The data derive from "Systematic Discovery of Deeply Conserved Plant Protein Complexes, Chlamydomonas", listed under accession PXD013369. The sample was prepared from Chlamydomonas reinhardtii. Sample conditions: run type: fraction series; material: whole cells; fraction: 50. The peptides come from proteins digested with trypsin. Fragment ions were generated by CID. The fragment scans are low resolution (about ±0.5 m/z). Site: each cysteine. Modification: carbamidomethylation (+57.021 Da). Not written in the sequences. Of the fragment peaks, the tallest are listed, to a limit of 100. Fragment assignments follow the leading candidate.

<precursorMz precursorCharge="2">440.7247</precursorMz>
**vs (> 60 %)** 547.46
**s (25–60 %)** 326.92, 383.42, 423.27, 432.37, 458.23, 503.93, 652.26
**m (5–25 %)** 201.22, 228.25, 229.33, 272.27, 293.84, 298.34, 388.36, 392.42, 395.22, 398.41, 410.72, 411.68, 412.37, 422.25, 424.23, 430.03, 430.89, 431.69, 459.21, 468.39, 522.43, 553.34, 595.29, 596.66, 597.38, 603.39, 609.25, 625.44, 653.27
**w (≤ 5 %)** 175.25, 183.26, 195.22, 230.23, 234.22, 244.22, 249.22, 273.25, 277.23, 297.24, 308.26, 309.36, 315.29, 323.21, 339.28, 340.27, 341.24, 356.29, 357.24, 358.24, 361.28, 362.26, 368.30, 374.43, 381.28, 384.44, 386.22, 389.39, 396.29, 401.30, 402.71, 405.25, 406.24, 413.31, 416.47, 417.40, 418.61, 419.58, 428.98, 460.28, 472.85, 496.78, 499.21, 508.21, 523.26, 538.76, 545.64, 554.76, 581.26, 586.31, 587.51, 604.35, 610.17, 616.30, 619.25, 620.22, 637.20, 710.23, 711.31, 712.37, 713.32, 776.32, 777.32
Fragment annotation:
| m/z | ion |
|---|---|
| 175.25 | y1 +R |
| 272.27 | y2 +P |
| 458.23 | y3 +W |
| 595.29 | y4 +H |
| 298.34 | y4++ |
| 652.26 | y5 +G |
| 326.92 | y5++ |
| 383.42 | y6++ +L |
| 423.27 | b4 |
| 609.25 | b5 +W |
| 201.22 | a2 |
| 395.22 | a4 |
| 431.69 | p-H2O++ |
| 424.23 | b4 isotope |
| 459.21 | y3 isotope |
| 610.17 | b5 isotope |
| 653.27 | y5 isotope |
Putative peptide: DLGHWPR
How sure: 0.99
Other contenders: none in contention
Chemical formula: C40H57N13O10
Species: Chlamydomonas reinhardtii